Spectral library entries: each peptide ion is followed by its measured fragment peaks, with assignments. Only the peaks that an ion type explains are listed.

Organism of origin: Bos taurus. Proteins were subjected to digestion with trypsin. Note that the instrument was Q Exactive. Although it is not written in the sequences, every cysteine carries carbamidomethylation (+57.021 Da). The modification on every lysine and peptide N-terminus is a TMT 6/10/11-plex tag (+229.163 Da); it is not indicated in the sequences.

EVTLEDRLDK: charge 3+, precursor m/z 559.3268
> mz 102.055, abundance 8, assignment imm. E
> mz 112.087, abundance 4, assignment imm. R-NH3
> mz 230.170, abundance 100, assignment cleaved tag
> mz 331.218, abundance 16, assignment a1
> mz 359.212, abundance 14, assignment b1
> mz 376.275, abundance 52, assignment y1
> mz 380.747, abundance 18, assignment y4++
> mz 438.261, abundance 24, assignment y5++
> mz 458.281, abundance 8, assignment b2
> mz 491.303, abundance 14, assignment y2
> mz 536.793, abundance 5, assignment b7++
> mz 553.321, abundance 4, assignment parent-H2O+++
> mz 604.386, abundance 11, assignment y3
> mz 644.416, abundance 6, assignment a4
> mz 650.849, abundance 8, assignment b9++
> mz 651.350, abundance 9, assignment b9++ M+1
> mz 672.414, abundance 14, assignment b4
> mz 801.453, abundance 13, assignment b5
> mz 916.481, abundance 6, assignment b6
ID confidence: 99%

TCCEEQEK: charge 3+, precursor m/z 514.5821
> mz 101.071, abundance 16, assignment imm. Q
> mz 102.055, abundance 76, assignment imm. E
> mz 133.043, abundance 37, assignment imm. C(cam)
> mz 230.170, abundance 72, assignment cleaved tag
> mz 241.081, abundance 19, assignment int. EE-H2O
> mz 259.091, abundance 7, assignment int. EE
> mz 290.079, abundance 9, assignment int. CE
> mz 303.225, abundance 5, assignment a1
> mz 308.188, abundance 20, assignment y3-H2O++
> mz 331.217, abundance 30, assignment b1
> mz 376.276, abundance 100, assignment y1
> mz 463.254, abundance 13, assignment a2
> mz 487.309, abundance 17, assignment y2-H2O
> mz 491.248, abundance 60, assignment b2
> mz 505.319, abundance 66, assignment y2
> mz 615.362, abundance 6, assignment y3-H2O
> mz 616.350, abundance 28, assignment y3-NH3
> mz 623.281, abundance 26, assignment a3
> mz 633.376, abundance 43, assignment y3
> mz 651.279, abundance 40, assignment b3
> mz 744.411, abundance 5, assignment y4-H2O
> mz 752.326, abundance 23, assignment a4
> mz 762.415, abundance 13, assignment y4
> mz 780.326, abundance 39, assignment b4
> mz 881.368, abundance 6, assignment a5
> mz 909.358, abundance 16, assignment b5
ID confidence: 99%

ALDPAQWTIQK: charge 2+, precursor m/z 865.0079
> mz 101.071, abundance 6, assignment imm. Q
> mz 159.091, abundance 12, assignment imm. W
> mz 230.170, abundance 100, assignment cleaved tag
> mz 273.213, abundance 9, assignment a1
> mz 297.156, abundance 7, assignment int. PAQ
> mz 301.208, abundance 18, assignment b1
> mz 376.275, abundance 34, assignment y1
> mz 414.292, abundance 9, assignment b2
> mz 504.333, abundance 12, assignment y2
> mz 529.317, abundance 60, assignment b3
> mz 617.417, abundance 5, assignment y3
> mz 697.401, abundance 4, assignment b5
> mz 718.476, abundance 7, assignment y4
> mz 825.460, abundance 5, assignment b6
> mz 904.545, abundance 6, assignment y5
> mz 1032.591, abundance 4, assignment y6
> mz 1112.589, abundance 4, assignment b8
> mz 1200.695, abundance 23, assignment y8
ID confidence: 99%

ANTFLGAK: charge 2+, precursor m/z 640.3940
> mz 120.081, abundance 14, assignment imm. F
> mz 230.170, abundance 100, assignment cleaved tag
> mz 273.212, abundance 12, assignment a1
> mz 301.208, abundance 15, assignment b1
> mz 376.276, abundance 54, assignment y1
> mz 415.250, abundance 12, assignment b2
> mz 447.312, abundance 10, assignment y2
> mz 487.309, abundance 8, assignment y3-NH3
> mz 488.303, abundance 8, assignment a3
> mz 504.333, abundance 20, assignment y3
> mz 516.298, abundance 12, assignment b3
> mz 617.420, abundance 13, assignment y4
> mz 631.389, abundance 5, assignment parent-H2O++
> mz 631.880, abundance 10, assignment parent-NH3++
> mz 764.486, abundance 9, assignment y5
> mz 776.459, abundance 7, assignment b5
> mz 833.473, abundance 7, assignment b6
> mz 865.533, abundance 5, assignment y6
> mz 904.510, abundance 4, assignment b7
> mz 979.582, abundance 7, assignment y7
ID confidence: 99%

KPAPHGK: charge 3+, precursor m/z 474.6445
> mz 110.071, abundance 42, assignment imm. H
> mz 230.171, abundance 100, assignment cleaved tag
> mz 294.216, abundance 20, assignment b1++
> mz 378.260, abundance 47, assignment b3++
> mz 433.297, abundance 55, assignment y2
> mz 667.404, abundance 43, assignment y4
> mz 835.496, abundance 30, assignment y6
ID confidence: 95%

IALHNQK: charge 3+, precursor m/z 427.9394
> mz 110.071, abundance 100, assignment imm. H
> mz 230.170, abundance 56, assignment cleaved tag
> mz 244.159, abundance 3, assignment y2-NH3++
> mz 252.108, abundance 3, assignment int. HN
> mz 332.721, abundance 8, assignment b4++
> mz 369.708, abundance 4, assignment y4-NH3++
> mz 376.276, abundance 39, assignment y1
> mz 378.222, abundance 5, assignment y4++
> mz 386.297, abundance 19, assignment a2
> mz 389.743, abundance 9, assignment b5++
> mz 414.291, abundance 39, assignment b2
> mz 422.263, abundance 12, assignment parent-NH3+++
> mz 487.307, abundance 12, assignment y2-NH3
> mz 499.382, abundance 4, assignment a3
> mz 504.335, abundance 12, assignment y2
> mz 527.375, abundance 39, assignment b3
> mz 601.350, abundance 5, assignment y3-NH3
> mz 618.375, abundance 17, assignment y3
ID confidence: 95%